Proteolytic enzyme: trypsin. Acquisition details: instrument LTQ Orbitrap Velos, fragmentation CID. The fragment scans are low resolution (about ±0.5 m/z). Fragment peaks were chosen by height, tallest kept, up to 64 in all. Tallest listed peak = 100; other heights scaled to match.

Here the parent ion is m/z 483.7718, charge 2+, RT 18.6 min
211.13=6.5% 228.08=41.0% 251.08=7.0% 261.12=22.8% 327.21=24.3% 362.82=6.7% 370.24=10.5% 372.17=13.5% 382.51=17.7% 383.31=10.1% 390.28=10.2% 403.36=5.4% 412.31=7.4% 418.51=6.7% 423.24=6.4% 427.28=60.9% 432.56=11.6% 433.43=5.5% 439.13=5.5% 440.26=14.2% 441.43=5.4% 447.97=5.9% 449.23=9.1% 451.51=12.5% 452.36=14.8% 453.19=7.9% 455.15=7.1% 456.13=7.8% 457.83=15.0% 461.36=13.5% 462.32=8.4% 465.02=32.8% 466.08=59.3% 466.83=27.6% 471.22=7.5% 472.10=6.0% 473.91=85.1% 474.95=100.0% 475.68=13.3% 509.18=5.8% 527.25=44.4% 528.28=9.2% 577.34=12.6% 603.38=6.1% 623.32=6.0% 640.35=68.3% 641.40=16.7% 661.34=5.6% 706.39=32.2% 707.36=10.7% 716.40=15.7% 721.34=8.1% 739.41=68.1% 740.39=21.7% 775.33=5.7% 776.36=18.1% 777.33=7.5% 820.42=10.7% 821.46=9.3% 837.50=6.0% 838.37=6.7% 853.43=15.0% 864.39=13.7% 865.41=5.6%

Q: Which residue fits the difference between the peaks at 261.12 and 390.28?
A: The gap comes to 129.16. The residue that fits is glutamate (E), residue mass 129.04.

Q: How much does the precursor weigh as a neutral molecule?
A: 965.529 Da, the result of (m/z minus 1.00728) times 2.

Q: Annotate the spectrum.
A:
m/z 211.13: b2-NH3
m/z 228.08: b2
m/z 261.12: y2
m/z 327.21: b3
m/z 370.24: y6++
m/z 372.17: y3-H2O
m/z 390.28: y3
m/z 412.31: a4
m/z 423.24: b4-NH3
m/z 427.28: y7++
m/z 440.26: b4
m/z 441.43: b4 M+1
m/z 474.95: p-H2O++
m/z 509.18: y4-H2O
m/z 527.25: y4
m/z 528.28: y4 M+1
m/z 577.34: b5
m/z 623.32: y5-NH3
m/z 640.35: y5
m/z 641.40: y5 M+1
m/z 706.39: b6
m/z 707.36: b6 M+1
m/z 739.41: y6
m/z 740.39: y6 M+1
m/z 820.42: b7
m/z 853.43: y7

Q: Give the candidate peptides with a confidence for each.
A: INVIHENK - confident, 99%

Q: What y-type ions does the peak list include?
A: y2, y3, y4, y5, y6 and y7.

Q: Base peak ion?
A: m/z 474.95 is identified as p-H2O++, representing the whole peptide after loss of water.

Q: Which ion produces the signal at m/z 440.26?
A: m/z 440.26 is assigned as b4, that is, the first 4 residues (INVI), charge 1+.

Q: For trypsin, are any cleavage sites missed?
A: No missed cleavages.